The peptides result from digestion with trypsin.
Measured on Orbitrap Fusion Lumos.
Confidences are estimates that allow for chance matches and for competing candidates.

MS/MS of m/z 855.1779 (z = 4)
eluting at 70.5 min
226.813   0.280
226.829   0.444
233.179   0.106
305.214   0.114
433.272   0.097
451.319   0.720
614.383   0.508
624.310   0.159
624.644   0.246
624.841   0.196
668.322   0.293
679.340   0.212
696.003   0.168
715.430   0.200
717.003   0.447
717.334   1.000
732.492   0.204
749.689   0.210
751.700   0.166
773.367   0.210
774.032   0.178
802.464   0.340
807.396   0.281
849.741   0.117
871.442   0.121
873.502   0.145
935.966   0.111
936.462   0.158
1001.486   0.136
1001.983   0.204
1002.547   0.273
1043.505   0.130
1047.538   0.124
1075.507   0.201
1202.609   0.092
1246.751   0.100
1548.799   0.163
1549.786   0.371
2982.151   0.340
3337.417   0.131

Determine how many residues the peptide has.
Number of residues: 23.

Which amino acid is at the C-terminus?
Lysine, K.

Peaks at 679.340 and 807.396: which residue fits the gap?
gap=128.056; residue=glutamine (Q); residue mass=128.059

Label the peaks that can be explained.
| m/z | ion |
|---|---|
| 717.334 | b14+++ isotope |
| 451.319 | y1+ |
| 614.383 | y2+ |
| 717.003 | b14+++ |
| 802.464 | y4+ |
| 807.396 | b4+ |
| 1002.547 | y6+ |
| 624.644 | b12+++ isotope |
| 679.340 | b3+ |
| 1001.983 | b13++ isotope |
| 1075.507 | b6-NH3+ |
| 715.430 | y3+ |
| 624.310 | b12+++ |
| 936.462 | b12++ isotope |
| 873.502 | y5+ |
| 1001.486 | b13++ |
| 871.442 | b11++ |
| 305.214 | tag ion |
| 935.966 | b12++ |
| 433.272 | b1+ |

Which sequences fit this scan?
{"[TMTpro]-QMDQWVELNRHEMM[Oxidation]PAVEASTYK[TMTpro]": 0.95, "[TMTpro]-QMDQWVELNRHEM[Oxidation]MPAVEASTYK[TMTpro]": 0.05}
The doubt is over which residue is modified.

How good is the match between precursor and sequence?
Calc. m/z 855.1776, error +0.4 ppm.

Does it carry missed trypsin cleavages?
Missed cleavage count: 1; located after R10.